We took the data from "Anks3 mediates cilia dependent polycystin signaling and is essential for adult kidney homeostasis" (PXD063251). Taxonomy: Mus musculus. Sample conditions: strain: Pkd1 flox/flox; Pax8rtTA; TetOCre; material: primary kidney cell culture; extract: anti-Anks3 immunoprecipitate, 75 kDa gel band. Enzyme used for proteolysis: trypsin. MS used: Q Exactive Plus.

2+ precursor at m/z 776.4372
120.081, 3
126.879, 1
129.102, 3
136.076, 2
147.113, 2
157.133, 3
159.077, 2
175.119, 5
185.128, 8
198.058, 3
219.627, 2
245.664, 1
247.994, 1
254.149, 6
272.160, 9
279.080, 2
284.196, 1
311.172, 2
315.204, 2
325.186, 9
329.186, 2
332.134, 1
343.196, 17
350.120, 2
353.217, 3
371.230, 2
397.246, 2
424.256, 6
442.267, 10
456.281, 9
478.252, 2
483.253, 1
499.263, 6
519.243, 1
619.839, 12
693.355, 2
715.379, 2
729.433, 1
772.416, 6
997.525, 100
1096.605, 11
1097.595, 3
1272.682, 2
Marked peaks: 175.119 [y1], 715.379 [y6], 772.416 [y7], 997.525 [y9], 499.263 [y9^2], 1096.605 [y10], 185.128 [b2], 272.160 [b3], 343.196 [b4], 456.281 [b5], 332.134 [y2-NH3], 254.149 [b3-H2O], 325.186 [b4-H2O], 157.133 [a2], 315.204 [a4], 159.077 [internal SA], 284.196 [internal ALV], 311.172 [internal GGPV], 371.230 [internal SALV]
Candidates:
#1 AISALVPQGGPVLC[Propionamide]R | 70%
#2 something unlisted | 30%